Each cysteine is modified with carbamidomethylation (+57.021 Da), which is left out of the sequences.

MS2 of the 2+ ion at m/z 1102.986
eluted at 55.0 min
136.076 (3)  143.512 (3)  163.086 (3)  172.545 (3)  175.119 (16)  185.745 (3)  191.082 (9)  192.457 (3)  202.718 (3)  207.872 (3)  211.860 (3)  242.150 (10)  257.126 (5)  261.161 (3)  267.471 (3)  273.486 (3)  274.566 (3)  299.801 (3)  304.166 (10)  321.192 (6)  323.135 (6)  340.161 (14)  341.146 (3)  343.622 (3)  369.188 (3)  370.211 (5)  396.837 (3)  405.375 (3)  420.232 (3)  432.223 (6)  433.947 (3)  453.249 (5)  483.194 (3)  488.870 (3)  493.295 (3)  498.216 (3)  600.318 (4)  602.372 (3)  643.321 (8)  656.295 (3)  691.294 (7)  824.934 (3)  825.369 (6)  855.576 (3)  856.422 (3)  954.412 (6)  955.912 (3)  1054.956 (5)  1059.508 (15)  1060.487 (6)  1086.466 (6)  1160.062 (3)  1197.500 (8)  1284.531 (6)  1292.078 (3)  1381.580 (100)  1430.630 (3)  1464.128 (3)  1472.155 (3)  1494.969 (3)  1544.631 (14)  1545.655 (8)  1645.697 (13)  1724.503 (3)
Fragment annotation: y1 +R = 175.119; y3 +YC = 498.216; y6 +QAQ = 825.369; y7 +E = 954.412; y10 +GGE = 1197.500; y11 +S = 1284.531; y12 +P = 1381.580; y12++ = 691.294; y13 +Y = 1544.631; y14 +T = 1645.697; b1 +[+43.0058]-F = 191.082; b2 +I = 304.166; b3 +Q = 432.223; b5-H2O = 643.321; a1 = 163.086; internal IQ = 242.150; internal QQ = 257.126; internal IQQ = 370.211; immonium Y = 136.076
Putative IDs:
  [+43.0058]-FIQQTYPSGGEEQAQYCR	99%
Elemental formula: C94H137N27O33S
Calculated mass: 2203.9593 Da
Explained intensity: 57%
Backbone bonds with an ion: 12 of 17
Protein match: Programmed cell death 6-interacting protein (PDCD6IP, Q8WUM4)
Position in protein: 24-41
Protein's organism: Homo sapiens
Residues the ladder does not order: G9-E11, Q13-Q15, Y16-C17

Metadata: Origin (species): Homo sapiens. Sample details: clinical group: histologically normal; time: adult; material: CD4+ T cells; extract: basic reversed-phase peptide fractionation; method: basic reversed-phase fractionation, LTQ Orbitrap Elite; fraction: 03. Enzyme used for proteolysis: trypsin. Fragmentation type: HCD.